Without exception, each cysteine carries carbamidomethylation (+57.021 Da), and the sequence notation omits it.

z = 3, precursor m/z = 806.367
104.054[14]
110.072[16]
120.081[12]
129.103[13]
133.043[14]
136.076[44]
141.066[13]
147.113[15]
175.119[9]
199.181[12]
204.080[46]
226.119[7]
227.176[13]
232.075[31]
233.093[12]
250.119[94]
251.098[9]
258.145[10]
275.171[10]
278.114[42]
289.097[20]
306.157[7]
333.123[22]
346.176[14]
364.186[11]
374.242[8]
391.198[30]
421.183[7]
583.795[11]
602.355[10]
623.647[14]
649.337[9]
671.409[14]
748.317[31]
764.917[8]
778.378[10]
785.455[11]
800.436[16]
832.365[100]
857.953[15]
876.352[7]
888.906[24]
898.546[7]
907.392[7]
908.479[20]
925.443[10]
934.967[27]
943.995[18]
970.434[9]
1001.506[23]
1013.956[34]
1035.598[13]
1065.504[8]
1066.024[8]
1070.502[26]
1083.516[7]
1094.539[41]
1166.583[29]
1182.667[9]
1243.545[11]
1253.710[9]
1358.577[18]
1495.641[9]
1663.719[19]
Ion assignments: y(1) at 175.119, y(2) at 306.157, y(5) at 649.337, y(6) at 778.378, y(7) at 925.443, y(9) at 1083.516, y(10) at 1243.545, y(11) at 1358.577, y(12) at 1495.641, y(12)^2+ at 748.317, y(14) at 1663.719, y(14)^2+ at 832.365, y(15)^2+ at 888.906, y(16)^2+ at 970.434, y(17)^2+ at 1013.956, y(18)^2+ at 1070.502, b(2) at 278.114, b(3) at 391.198, y(9)-H2O at 1065.504, a(2) at 250.119, internal-YLS-H2O at 346.176, internal-YLS at 364.186, internal-PAHD at 421.183, imm(M) at 104.054, imm(H) at 110.072, imm(F) at 120.081, imm(C(cam)) at 133.043, imm(Y) at 136.076
Best hit: NYLSYLPAHDCSAFETEIMR, confident
Modified residues: only the fixed ones; Molecular formula: C106H157N27O34S2; Calculated monoisotopic mass: 2416.0828 Da; Backbone bonds with an ion: 14 of 19; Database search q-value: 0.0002; Protein's organism: Gallus gallus; Precursor neutral mass: 2416.079 Da; Order not fixed by the main ion series: N1-Y2, P7-A8, S12-A13, T16-I18

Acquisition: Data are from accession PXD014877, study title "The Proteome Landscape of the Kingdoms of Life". A survey of the proteomes of about 100 taxonomically diverse organisms from all kingdoms of life (bacteria, archaea, protists, fungi, plants, animals), measured with one standardized workflow using a microstructured chromatography column. Eukaryotic digests were split into 8 high-pH reversed-phase fractions, while prokaryotes were measured as single runs. The data are used to compare proteome composition across species and to train peptide property prediction. Automated in-StageTip (PreOmics iST) lysis, reduction and alkylation at 95 °C, trypsin/LysC digestion; eukaryotic peptides fractionated into 8 high-pH reversed-phase fractions; nanoLC on uPAC micropillar columns, label-free DDA on Q Exactive HF-X. Sample conditions: organism: Gallus gallus; fraction: high-pH fraction 7. The protease here was trypsin. Fragmentation technique: HCD.